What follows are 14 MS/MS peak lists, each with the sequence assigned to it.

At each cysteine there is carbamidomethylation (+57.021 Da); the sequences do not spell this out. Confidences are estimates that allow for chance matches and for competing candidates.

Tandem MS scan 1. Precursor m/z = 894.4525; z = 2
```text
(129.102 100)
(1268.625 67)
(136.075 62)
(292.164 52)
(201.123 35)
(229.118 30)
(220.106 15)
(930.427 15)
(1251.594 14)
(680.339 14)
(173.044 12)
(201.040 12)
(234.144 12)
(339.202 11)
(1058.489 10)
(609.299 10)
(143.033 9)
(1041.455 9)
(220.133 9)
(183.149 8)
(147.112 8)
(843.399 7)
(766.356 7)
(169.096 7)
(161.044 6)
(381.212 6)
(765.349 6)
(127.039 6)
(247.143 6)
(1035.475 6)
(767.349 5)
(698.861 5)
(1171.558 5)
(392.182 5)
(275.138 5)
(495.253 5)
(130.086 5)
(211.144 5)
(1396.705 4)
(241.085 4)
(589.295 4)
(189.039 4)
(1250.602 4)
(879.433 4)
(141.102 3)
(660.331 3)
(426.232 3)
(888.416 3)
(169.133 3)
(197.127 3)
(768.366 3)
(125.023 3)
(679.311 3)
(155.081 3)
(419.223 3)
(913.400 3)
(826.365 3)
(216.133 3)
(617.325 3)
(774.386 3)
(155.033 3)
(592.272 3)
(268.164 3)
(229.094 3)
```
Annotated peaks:
129.102,y1-H2O
130.086,y1-NH3
136.075,Imm-Y
147.112,y1
183.149,internal PI-CO
201.123,a2
211.144,internal PI
216.133,y2-H2O
229.094,internal NN
229.118,b2
234.144,y2
292.164,internal YK
339.202,internal PIQ
381.212,y3
392.182,b3
426.232,internal PIQS
495.253,y4
589.295,internal PIQSY
592.272,y5-NH3
609.299,y5
617.325,b5
660.331,internal PIQSYA
680.339,y6
698.861,y12^2
826.365,y7-NH3
843.399,y7
913.400,y8-NH3
930.427,y8
1041.455,y9-NH3
1058.489,y9
1171.558,y10
1250.602,y11-H2O
1251.594,y11-NH3
1268.625,y11
1396.705,y12
Proposed sequence: DIYKPIQSYANNFSK
Confidence in the match: 99%
Close rivals: none close
Mass error: +0.8 ppm; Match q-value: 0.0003; Neutral mass: 1786.890 Da

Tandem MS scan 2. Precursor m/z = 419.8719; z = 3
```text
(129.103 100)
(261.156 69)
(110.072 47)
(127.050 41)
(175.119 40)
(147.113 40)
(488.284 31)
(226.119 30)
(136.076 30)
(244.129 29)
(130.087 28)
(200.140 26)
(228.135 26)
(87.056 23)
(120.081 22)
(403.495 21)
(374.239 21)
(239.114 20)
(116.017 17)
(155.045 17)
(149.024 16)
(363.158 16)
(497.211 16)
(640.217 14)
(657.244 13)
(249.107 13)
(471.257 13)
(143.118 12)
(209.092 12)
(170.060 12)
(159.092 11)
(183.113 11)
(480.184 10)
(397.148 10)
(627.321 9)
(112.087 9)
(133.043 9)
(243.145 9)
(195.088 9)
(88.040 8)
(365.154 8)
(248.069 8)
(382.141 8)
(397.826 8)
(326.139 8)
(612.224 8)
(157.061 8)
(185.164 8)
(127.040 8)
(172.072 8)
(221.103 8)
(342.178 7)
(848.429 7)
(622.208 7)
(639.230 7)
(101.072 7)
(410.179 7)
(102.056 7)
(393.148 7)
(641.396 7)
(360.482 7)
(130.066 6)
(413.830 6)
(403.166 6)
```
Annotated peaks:
87.056,Imm-N
110.072,Imm-H
129.103,y1-H2O
130.087,y1-NH3
133.043,Imm-C(cam)
147.113,y1
155.045,b2-NH3
172.072,b2
243.145,y2-H2O
244.129,y2-NH3
249.107,b5^2
261.156,y2
342.178,internal NIN
374.239,y3
393.148,b4-NH3
410.179,b4
471.257,y4-NH3
480.184,b5-NH3
488.284,y4
497.211,b5
639.230,b6-H2O
640.217,b6-NH3
657.244,b6
848.429,y7
Proposed sequence: GNTHSCININK
Confidence in the match: 99%
Close rivals: none close
Mass error: +0.6 ppm; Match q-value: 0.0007; Neutral mass: 1256.594 Da

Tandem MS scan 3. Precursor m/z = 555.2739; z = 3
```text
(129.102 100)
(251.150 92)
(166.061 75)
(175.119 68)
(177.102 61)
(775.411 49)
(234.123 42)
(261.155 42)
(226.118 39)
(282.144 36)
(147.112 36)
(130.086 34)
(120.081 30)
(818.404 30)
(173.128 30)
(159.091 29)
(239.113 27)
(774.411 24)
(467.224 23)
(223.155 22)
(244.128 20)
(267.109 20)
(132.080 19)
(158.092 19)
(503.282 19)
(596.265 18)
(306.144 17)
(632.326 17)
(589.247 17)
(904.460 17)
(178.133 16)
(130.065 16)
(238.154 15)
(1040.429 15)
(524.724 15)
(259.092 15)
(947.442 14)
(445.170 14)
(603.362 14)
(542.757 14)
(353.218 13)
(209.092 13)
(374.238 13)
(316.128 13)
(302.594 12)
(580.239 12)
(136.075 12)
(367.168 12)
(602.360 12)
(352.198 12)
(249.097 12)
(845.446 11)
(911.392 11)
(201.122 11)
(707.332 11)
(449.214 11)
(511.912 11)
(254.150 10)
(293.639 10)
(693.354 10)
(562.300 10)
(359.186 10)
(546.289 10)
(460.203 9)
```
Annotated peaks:
129.102,y1-H2O
130.086,y1-NH3
147.112,y1
159.091,Imm-W
223.155,a2
244.128,y2-NH3
251.150,b2
261.155,y2
352.198,b3
359.186,b6^2
374.238,y3
445.170,internal EWE
467.224,internal HTVE
503.282,y4
542.757,y8^2
562.300,b5-H2O
632.326,y5
707.332,y11^2
818.404,y6
947.442,y7
Proposed sequence: IHTVEHEWEELNK
Confidence in the match: 99%
Close rivals: none close
Mass error: -0.2 ppm; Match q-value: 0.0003; Neutral mass: 1662.800 Da

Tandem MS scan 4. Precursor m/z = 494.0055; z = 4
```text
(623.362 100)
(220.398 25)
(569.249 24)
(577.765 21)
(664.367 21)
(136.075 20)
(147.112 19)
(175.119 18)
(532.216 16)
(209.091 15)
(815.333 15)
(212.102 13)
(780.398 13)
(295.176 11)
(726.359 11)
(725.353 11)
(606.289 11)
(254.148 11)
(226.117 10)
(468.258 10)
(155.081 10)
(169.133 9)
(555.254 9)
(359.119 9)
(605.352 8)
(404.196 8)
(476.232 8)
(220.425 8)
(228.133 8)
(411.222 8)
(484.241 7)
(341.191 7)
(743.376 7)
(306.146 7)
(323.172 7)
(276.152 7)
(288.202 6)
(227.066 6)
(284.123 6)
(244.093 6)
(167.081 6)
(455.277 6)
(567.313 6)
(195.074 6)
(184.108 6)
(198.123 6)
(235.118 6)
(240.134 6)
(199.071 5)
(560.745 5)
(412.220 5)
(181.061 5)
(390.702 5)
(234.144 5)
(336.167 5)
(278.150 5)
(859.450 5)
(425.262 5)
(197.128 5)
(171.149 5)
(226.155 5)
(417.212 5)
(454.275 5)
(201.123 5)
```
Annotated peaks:
175.119,y1
226.117,b2-NH3
284.123,internal EPG
288.202,y2
336.167,internal PTH
412.220,internal PGEK
425.262,y3
532.216,b4
569.249,b10-NH3^2
577.765,b10^2
605.352,y5-H2O
623.362,y5
815.333,b7
Proposed sequence: KNCEPGEKPNPVPTHLR
Confidence in the match: 90%
Close rivals: none close
Mass error: -1.0 ppm; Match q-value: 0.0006; Neutral mass: 1971.993 Da

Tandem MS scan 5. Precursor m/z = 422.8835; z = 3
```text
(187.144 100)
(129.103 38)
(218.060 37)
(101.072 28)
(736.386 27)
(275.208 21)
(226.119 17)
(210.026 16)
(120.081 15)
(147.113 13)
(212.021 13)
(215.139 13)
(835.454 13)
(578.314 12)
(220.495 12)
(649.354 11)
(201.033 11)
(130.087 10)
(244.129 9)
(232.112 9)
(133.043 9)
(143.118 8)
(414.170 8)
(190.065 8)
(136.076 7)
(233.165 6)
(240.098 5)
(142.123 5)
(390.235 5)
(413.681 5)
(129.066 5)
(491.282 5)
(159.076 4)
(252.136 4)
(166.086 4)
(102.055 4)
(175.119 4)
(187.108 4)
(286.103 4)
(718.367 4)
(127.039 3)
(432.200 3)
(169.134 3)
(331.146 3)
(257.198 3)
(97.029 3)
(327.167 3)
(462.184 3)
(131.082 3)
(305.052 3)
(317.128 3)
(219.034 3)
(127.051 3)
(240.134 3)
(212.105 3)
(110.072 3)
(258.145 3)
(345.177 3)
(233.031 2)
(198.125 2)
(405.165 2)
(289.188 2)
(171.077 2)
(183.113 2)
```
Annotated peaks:
129.103,y1-H2O
130.087,y1-NH3
131.082,internal SA-CO
133.043,Imm-C(cam)
147.113,y1
159.076,internal SA
187.108,y3-NH3^2
187.144,a2
190.065,internal GC-CO
215.139,b2
218.060,internal GC
240.134,internal VSA-H2O
244.129,internal DK
257.198,y2-H2O
258.145,internal VSA
275.208,y2
317.128,internal GCV
327.167,internal TDK-H2O
331.146,internal LGC
345.177,internal TDK
390.235,y3
491.282,y4
578.314,y5
649.354,y6
718.367,y7-H2O
736.386,y7
835.454,y8
Proposed sequence: TLGCVSASTDKK
Confidence in the match: 99%
Close rivals: none close
Mass error: +0.1 ppm; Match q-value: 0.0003; Neutral mass: 1265.629 Da

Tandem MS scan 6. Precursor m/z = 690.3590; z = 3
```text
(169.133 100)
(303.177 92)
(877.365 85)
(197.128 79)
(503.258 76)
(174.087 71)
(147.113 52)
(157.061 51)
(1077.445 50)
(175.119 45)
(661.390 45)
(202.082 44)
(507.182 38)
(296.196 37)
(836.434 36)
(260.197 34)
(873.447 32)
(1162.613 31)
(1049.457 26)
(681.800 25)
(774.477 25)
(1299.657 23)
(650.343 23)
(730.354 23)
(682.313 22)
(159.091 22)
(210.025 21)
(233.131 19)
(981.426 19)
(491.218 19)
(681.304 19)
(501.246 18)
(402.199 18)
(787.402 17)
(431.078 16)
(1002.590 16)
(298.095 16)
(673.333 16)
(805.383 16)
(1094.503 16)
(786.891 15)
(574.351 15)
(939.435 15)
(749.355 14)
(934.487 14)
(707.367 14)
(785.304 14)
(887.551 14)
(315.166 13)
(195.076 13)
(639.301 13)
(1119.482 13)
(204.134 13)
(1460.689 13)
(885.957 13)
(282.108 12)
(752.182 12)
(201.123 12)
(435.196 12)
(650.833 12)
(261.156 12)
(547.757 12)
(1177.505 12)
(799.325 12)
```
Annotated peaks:
147.113,y1
174.087,a2
202.082,b2
260.197,y2
282.108,b3-NH3
296.196,internal PVV
315.166,internal SNI
402.199,internal LSSN
574.351,y5
639.301,b11-H2O^2
650.343,y11^2
661.390,y6
730.354,y12^2
774.477,y7
786.891,y13^2
836.434,y14^2
885.957,y15^2
887.551,y8
934.487,y16^2
1002.590,y9
1049.457,b9-H2O
1162.613,y10
1299.657,y11
Proposed sequence: NSPVVLCHCDLLSSNIIK
Confidence in the match: 99%
Close rivals: none close
Mass error: +5.1 ppm; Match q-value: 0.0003; Neutral mass: 2068.055 Da

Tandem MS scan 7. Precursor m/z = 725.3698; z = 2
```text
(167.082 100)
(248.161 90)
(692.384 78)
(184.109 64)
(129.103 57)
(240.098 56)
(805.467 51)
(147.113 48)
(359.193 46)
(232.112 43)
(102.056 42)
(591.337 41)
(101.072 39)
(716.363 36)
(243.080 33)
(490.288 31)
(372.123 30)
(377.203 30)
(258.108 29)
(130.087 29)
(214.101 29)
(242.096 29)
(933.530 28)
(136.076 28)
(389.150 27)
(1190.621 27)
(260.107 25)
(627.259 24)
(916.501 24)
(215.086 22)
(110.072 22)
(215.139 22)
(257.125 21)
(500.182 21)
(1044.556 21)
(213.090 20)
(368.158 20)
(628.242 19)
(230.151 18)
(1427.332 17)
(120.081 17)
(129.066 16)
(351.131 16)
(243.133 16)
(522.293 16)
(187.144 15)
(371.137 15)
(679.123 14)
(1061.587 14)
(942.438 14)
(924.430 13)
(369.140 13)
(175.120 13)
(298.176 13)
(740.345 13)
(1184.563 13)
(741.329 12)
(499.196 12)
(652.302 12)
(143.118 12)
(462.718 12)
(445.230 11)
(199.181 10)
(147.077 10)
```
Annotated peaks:
101.072,a1
102.056,Imm-E
129.103,y1-H2O
130.087,y1-NH3
147.113,y1
187.144,internal LT-CO
215.139,internal LT
230.151,y2-H2O
232.112,a2
240.098,internal EQ-H2O
242.096,b2-H2O
243.080,b2-NH3
243.133,internal LE
248.161,y2
257.125,internal QQ
258.108,internal EQ
260.107,b2
359.193,y3-H2O
371.137,b3-H2O
372.123,b3-NH3
377.203,y3
389.150,b3
445.230,internal TTLE
490.288,y4
499.196,b4-H2O
500.182,b4-NH3
522.293,y9-H2O^2
591.337,y5
627.259,b5-H2O
628.242,b5-NH3
692.384,y6
716.363,prec-H2O^2
740.345,b6-H2O
741.329,b6-NH3
805.467,y7
916.501,y8-NH3
933.530,y8
942.438,b8-H2O
1044.556,y9-NH3
1061.587,y9
1184.563,b10-H2O
1190.621,y10
Proposed sequence: QMEQQLTTLETK
Confidence in the match: 99%
Close rivals: none close
Mass error: +4.8 ppm; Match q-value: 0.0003; Neutral mass: 1448.725 Da

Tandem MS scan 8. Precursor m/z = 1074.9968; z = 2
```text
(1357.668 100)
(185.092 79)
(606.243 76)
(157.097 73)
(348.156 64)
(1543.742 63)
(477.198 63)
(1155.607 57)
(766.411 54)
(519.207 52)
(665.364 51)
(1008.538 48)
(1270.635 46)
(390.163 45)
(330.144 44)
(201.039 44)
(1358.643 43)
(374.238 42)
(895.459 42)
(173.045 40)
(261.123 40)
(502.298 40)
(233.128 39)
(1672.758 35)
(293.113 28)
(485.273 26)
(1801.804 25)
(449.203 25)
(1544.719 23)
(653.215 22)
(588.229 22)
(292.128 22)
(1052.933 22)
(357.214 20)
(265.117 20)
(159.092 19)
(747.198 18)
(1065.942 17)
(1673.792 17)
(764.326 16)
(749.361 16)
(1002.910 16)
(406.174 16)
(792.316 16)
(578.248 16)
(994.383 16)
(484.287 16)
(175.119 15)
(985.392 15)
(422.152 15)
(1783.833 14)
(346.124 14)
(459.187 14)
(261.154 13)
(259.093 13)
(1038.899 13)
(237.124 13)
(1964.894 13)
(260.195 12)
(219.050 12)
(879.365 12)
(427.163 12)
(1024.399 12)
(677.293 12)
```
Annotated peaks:
157.097,a2
159.092,Imm-W
185.092,b2
233.128,internal PY-CO
237.124,internal TY-CO
259.093,internal EE
260.195,y2
261.123,internal PY
265.117,internal TY
292.128,internal YQ
293.113,internal YE
330.144,b3-H2O
348.156,b3
357.214,y3-NH3
374.238,y3
406.174,internal YQN
449.203,a4
459.187,b4-H2O
477.198,b4
484.287,y4-H2O
485.273,y4-NH3
502.298,y4
519.207,internal PYEE
578.248,a5
588.229,b5-H2O
606.243,b5
665.364,y5
764.326,a6
766.411,y6
792.316,b6
895.459,y7
994.383,b8
1008.538,y8
1155.607,y9
1270.635,y10
1357.668,y11
1543.742,y12
1783.833,y14-H2O
1964.894,y15
Proposed sequence: SPYEEWSDFLETYQNLK
Confidence in the match: 99%
Close rivals: none close
Mass error: +4.8 ppm; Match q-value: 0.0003; Neutral mass: 2147.979 Da

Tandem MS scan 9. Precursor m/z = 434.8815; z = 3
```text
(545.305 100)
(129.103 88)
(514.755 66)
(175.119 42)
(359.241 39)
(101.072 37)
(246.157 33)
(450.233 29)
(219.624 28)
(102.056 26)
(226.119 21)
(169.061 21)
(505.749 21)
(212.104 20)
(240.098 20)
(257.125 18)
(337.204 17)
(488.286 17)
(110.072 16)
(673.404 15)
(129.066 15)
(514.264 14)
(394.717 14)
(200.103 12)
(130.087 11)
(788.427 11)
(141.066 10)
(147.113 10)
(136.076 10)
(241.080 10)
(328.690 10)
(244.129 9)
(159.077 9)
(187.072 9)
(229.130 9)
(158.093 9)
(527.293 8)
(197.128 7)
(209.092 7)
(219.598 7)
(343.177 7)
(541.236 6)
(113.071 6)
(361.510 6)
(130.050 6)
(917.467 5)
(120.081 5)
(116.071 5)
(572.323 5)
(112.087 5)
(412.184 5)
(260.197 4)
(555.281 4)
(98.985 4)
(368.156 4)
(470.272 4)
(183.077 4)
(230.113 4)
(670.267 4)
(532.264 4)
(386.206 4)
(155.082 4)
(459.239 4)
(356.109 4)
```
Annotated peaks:
101.072,Imm-Q
102.056,a1
112.087,Imm-R-NH3
129.066,internal GA
158.093,y1-NH3
159.077,a2
169.061,b2-H2O
175.119,y1
187.072,b2
200.103,internal AQ
229.130,y2-NH3
230.113,a3
240.098,b3-H2O
244.129,internal DK
246.157,y2
257.125,internal GAQ
328.690,y6-NH3^2
337.204,y6^2
359.241,y3
368.156,b4-H2O
386.206,y7-NH3^2
394.717,y7^2
450.233,y8-H2O^2
459.239,y8^2
470.272,y4-H2O
488.286,y4
514.264,y9-H2O^2
514.755,y9-NH3^2
527.293,y5-H2O
545.305,y5
673.404,y6
788.427,y7
917.467,y8
Proposed sequence: EGAQEDKGEIAR
Confidence in the match: 99%
Close rivals: none close
Mass error: +1.2 ppm; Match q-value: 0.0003; Neutral mass: 1301.623 Da

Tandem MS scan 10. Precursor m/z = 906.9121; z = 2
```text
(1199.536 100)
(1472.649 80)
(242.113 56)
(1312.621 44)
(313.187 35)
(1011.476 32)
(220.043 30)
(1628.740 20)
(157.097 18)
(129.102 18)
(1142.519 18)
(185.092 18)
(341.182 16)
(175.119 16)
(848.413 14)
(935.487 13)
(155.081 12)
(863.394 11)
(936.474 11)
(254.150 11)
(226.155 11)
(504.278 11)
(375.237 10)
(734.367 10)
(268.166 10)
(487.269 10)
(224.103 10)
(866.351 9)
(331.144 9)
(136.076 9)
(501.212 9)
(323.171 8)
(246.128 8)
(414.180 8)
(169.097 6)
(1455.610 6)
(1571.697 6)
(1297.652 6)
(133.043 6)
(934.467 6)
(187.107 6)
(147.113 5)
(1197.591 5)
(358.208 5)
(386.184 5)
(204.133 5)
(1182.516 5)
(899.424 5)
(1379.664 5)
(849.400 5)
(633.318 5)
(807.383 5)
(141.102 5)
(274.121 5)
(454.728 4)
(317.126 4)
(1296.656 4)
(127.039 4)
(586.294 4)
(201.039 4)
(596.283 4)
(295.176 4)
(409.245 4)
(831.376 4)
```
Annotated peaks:
133.043,Imm-C(cam)
136.076,Imm-Y
155.081,internal PG
157.097,a2
175.119,y1
185.092,b2
224.103,b3-H2O
242.113,b3
246.128,internal CL-CO
254.150,internal PGV
274.121,internal CL
313.187,a4
317.126,internal GVC
323.171,b4-H2O
331.144,internal CLG
341.182,b4
358.208,y3-NH3
375.237,y3
414.180,internal PGVC
501.212,b5
504.278,y4
596.283,b6-H2O
633.318,y5
734.367,y6
848.413,y7
863.394,y15^2
1011.476,y8
1142.519,y9
1182.516,y10-NH3
1199.536,y10
1312.621,y11
1472.649,y12
1628.740,y14
Proposed sequence: SPGVCLGMYNTEESIR
Confidence in the match: 99%
Close rivals: none close
Mass error: -4.7 ppm; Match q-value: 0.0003; Neutral mass: 1811.810 Da

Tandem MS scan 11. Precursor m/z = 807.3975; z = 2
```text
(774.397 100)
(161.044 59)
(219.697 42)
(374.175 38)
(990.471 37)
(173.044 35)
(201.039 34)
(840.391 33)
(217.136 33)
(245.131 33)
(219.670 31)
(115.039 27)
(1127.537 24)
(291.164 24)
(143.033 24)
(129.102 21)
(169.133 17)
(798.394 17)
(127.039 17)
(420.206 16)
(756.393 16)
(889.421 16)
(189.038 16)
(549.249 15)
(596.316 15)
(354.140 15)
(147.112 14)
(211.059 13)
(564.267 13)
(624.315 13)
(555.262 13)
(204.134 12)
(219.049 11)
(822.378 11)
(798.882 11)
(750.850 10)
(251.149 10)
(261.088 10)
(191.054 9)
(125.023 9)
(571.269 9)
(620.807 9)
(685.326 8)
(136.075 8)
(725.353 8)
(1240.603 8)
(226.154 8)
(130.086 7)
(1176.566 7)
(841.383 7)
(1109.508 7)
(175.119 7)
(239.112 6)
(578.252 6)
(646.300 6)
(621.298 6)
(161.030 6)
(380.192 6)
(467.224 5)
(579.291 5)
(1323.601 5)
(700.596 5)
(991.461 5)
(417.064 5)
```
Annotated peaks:
129.102,y1-H2O
130.086,y1-NH3
147.112,y1
204.134,y2
217.136,a2
226.154,internal PK
239.112,internal HT
245.131,b2
251.149,internal LH
261.088,internal ME
291.164,y3
354.140,internal HTD
374.175,b3
380.192,internal ELH
420.206,y4
467.224,internal LHTD
549.249,y5
555.262,y10-H2O^2
564.267,y10^2
571.269,internal PKEES
596.316,a5
620.807,y11^2
624.315,b5
685.326,y12^2
725.353,b6
750.850,y13^2
756.393,y7-H2O
774.397,y7
798.394,prec-H2O^2
798.882,prec-NH3^2
822.378,b7-H2O
840.391,b7
889.421,y8
990.471,y9
1109.508,y10-H2O
1127.537,y10
1176.566,b10-H2O
1240.603,y11
1323.601,b11
Proposed sequence: LMELHTDPKEESGK
Confidence in the match: 99%
Close rivals: none close
Mass error: +2.3 ppm; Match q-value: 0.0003; Neutral mass: 1612.780 Da

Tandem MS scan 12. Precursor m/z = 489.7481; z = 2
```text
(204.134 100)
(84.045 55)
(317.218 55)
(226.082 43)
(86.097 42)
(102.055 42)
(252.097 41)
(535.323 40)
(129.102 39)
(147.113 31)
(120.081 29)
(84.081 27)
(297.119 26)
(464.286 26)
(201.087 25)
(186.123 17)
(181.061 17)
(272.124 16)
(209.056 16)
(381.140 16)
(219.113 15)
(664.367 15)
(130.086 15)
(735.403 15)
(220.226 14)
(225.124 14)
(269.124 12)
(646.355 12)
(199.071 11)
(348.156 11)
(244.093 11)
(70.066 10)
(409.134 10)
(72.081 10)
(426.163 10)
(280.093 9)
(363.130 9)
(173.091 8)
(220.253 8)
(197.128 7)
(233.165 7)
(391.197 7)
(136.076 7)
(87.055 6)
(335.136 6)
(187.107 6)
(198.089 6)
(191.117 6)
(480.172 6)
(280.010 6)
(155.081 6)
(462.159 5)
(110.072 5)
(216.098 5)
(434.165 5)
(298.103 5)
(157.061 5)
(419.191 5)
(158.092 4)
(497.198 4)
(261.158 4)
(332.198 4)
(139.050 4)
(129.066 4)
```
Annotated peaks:
84.045,Imm-E-H2O
84.081,Imm-K-NH3
86.097,Imm-L/I
87.055,Imm-N
102.055,a1
120.081,Imm-F
129.102,y1-H2O
130.086,y1-NH3
147.113,y1
173.091,internal AE-CO
186.123,y2-H2O
187.107,y2-NH3
191.117,internal AF-CO
201.087,internal AE
204.134,y2
216.098,a2
219.113,internal AF
226.082,b2-H2O
233.165,internal FL-CO
244.093,b2
261.158,internal FL
272.124,internal AEA
297.119,b3-H2O
298.103,b3-NH3
317.218,y3
332.198,internal AFL
348.156,internal EAF
419.191,internal AEAF
426.163,b4-H2O
464.286,y4
497.198,b5-H2O
535.323,y5
646.355,y6-H2O
664.367,y6
735.403,y7
Proposed sequence: ENAEAFLGK
Confidence in the match: 99%
Close rivals: none close
Mass error: -0.2 ppm; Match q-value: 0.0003; Neutral mass: 977.482 Da

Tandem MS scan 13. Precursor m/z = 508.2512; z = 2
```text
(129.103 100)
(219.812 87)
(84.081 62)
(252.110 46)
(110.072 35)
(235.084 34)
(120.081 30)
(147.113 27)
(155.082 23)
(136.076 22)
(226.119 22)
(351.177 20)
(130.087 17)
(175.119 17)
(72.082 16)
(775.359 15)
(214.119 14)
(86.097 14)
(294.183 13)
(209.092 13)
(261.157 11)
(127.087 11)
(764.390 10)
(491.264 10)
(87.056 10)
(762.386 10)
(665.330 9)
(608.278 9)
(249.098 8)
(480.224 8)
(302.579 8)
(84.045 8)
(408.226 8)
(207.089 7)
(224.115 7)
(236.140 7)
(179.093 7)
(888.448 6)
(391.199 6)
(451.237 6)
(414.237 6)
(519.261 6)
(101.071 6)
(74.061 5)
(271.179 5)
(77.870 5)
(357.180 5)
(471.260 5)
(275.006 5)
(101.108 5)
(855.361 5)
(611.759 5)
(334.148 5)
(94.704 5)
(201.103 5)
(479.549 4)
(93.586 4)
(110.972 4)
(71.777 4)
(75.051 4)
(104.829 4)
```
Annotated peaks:
72.082,Imm-V
84.045,Imm-E-H2O
84.081,Imm-K-NH3
87.056,a1
101.071,Imm-Q
101.108,Imm-K
110.072,Imm-H
120.081,Imm-F
129.103,y1-H2O
130.087,y1-NH3
147.113,y1
224.115,a2
235.084,b2-NH3
252.110,b2
261.157,y2
334.148,b3-NH3
351.177,b3
357.180,internal VEQ
391.199,y3-NH3
408.226,y3
451.237,y7^2
480.224,b4
519.261,y4-NH3
608.278,b5
665.330,y5
764.390,y6
Proposed sequence: NHVEQFNK
Confidence in the match: 99%
Close rivals: none close
Mass error: -0.4 ppm; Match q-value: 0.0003; Neutral mass: 1014.488 Da

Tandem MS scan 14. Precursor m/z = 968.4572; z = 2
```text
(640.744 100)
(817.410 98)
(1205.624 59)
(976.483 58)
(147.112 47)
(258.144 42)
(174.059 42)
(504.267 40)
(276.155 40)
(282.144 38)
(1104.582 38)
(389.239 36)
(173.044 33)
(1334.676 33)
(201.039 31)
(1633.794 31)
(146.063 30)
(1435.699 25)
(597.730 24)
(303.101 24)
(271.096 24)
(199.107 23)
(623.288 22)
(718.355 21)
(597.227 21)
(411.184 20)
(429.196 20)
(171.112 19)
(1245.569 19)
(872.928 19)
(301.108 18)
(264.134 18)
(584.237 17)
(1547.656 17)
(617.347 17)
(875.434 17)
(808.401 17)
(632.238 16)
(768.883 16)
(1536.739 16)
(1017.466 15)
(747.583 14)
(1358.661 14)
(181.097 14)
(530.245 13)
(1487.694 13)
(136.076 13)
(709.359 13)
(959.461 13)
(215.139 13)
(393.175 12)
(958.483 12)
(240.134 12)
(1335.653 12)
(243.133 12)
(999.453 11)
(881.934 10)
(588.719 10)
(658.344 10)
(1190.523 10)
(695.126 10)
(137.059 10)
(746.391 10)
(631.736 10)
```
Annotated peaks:
146.063,a1
147.112,y1
171.112,internal PT-CO
174.059,b1
181.097,internal PT-H2O
199.107,internal PT
215.139,internal EI-CO
243.133,internal EI
258.144,y2-H2O
276.155,y2
303.101,b2
389.239,y3
429.196,internal EPTT
504.267,y4
530.245,internal PTTET
584.237,b5-H2O
617.347,y5
709.359,y12-H2O^2
718.355,y12^2
746.391,y6
768.883,y13^2
808.401,y14-H2O^2
817.410,y14^2
872.928,y15-H2O^2
875.434,y7
881.934,y15^2
958.483,y8-H2O
959.461,prec-H2O^2
976.483,y8
1104.582,y9
1190.523,b10
1205.624,y10
1334.676,y11
1435.699,y12
1536.739,y13
1547.656,b13
1633.794,y14
Proposed sequence: (ac)-MEPTTETKTEEIDLEK
Confidence in the match: 99%
Close rivals: none close
Mass error: -1.7 ppm; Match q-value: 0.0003; Neutral mass: 1934.900 Da

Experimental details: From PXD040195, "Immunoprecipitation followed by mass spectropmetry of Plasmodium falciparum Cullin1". Origin (species): Plasmodium falciparum 3D7. Sample details: material: parasite lysate (asexual erythrocytic stages); genotype: GFP-expressing control; treatment: GFP-Trap immunoprecipitation; time: asynchronous culture; medium: RPMI 1640-albumax with human erythrocytes; extract: GFP-Trap eluate, in-gel tryptic digest. Digest: trypsin. Peptides were fragmented with HCD and the spectra were recorded on Q Exactive HF.